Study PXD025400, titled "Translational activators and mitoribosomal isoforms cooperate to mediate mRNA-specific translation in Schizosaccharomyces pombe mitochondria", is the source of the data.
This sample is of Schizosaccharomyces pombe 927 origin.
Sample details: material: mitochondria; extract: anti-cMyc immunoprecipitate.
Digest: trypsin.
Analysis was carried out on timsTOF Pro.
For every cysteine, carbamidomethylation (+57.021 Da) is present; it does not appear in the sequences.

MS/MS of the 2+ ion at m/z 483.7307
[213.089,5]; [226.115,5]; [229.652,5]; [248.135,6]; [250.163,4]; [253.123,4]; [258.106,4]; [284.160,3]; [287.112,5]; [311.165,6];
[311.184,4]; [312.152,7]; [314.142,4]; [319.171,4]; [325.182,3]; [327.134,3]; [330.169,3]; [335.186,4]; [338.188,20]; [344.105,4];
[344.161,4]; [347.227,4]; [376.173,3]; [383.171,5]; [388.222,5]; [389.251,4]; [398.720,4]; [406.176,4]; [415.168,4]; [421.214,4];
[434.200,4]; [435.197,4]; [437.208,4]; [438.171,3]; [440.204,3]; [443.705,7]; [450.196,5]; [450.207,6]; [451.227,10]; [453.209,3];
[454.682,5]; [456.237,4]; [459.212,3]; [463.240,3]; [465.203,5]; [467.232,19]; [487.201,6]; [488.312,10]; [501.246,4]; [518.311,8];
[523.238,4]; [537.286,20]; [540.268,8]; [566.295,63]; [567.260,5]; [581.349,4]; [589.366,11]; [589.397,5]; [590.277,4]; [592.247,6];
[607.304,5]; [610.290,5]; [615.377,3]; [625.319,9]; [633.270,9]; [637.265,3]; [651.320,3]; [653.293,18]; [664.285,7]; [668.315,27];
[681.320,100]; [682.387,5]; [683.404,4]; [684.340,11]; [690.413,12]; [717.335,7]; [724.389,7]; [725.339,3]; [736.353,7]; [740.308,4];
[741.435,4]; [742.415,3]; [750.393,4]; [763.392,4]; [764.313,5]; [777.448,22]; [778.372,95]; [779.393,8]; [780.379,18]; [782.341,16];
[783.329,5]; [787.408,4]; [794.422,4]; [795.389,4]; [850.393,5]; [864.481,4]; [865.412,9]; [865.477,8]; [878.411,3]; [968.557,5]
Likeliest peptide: TSPDVEYR
ID confidence: 99%
Alternative assignments: -
Modifications: none; Calculated mass: 965.4454 Da; Mass error: +1.5 ppm; Intensity explained: 36%; Bond coverage: 6 of 7; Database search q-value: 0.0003; Organism: Schizosaccharomyces pombe; Neutral mass: 965.447 Da; Order not shown by the fragments: Y7-R8
Fragment ions:
y5	681.320
y6	778.372
y4	566.295
y2	338.188
y3	467.232
y7	865.412
y5-NH3	664.285
y3-NH3	450.196